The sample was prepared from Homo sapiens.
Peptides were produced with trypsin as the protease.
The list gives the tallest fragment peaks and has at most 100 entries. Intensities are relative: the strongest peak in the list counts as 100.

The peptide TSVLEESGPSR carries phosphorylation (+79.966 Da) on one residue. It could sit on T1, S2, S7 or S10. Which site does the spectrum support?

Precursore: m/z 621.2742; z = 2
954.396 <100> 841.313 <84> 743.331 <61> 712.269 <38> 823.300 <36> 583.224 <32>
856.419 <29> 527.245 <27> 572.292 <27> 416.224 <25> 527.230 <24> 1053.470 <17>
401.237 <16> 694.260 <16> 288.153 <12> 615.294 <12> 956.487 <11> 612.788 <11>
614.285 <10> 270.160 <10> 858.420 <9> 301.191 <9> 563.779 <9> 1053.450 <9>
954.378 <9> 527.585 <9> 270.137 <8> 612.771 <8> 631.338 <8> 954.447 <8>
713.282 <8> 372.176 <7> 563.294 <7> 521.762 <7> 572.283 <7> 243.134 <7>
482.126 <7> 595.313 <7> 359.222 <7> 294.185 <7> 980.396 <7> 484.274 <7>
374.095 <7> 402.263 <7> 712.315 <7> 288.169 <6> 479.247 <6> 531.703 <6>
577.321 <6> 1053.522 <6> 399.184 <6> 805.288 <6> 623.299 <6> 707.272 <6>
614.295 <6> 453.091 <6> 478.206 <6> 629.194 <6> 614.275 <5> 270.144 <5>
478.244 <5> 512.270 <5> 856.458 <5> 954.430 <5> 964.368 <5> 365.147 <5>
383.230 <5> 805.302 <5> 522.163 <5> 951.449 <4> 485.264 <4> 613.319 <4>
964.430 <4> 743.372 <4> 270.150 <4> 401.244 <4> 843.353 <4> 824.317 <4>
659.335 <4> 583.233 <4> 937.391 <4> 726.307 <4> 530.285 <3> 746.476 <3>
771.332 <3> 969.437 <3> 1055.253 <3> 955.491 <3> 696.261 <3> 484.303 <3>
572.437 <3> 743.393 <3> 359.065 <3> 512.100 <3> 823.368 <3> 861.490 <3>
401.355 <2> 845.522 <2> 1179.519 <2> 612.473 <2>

Result: site S7, TSVLEES(+79.97)GPSR. A fit to y4 at 416.224 and b9 at 980.396 is obtained with S7 and not with S10. Judged by y6 at 712.269, y7 at 841.313 and y8 at 954.396, the fit is to S7 and not to S2. Ion(s) y6 at 712.269, y7 at 841.313 and y8 at 954.396: match for S7, no match for T1.

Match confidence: fairly high, 95%
Ions assigned:
ion	m/z
y4	416.224
y5	583.224
y6	712.269
y7	841.313
y8	954.396
y9	1053.470
y9^2	527.230
b3	288.153
b4	401.237
b5	530.285
b6	659.335
b9	980.396
y6-H3PO4	614.285
y6-H2O	694.260
y7-H3PO4	743.331
y7-H2O	823.300
y7-H3PO4^2	372.176
y8-H3PO4	856.419
y9-H3PO4	955.491
y9-H3PO4^2	478.244
y10-H3PO4^2	521.762
b3-H2O	270.144
b4-H2O	383.230
b5-H2O	512.270
b10-H3PO4	969.437
precursor-H3PO4^2	572.283
precursor-NH3^2	612.771
internal LE	243.134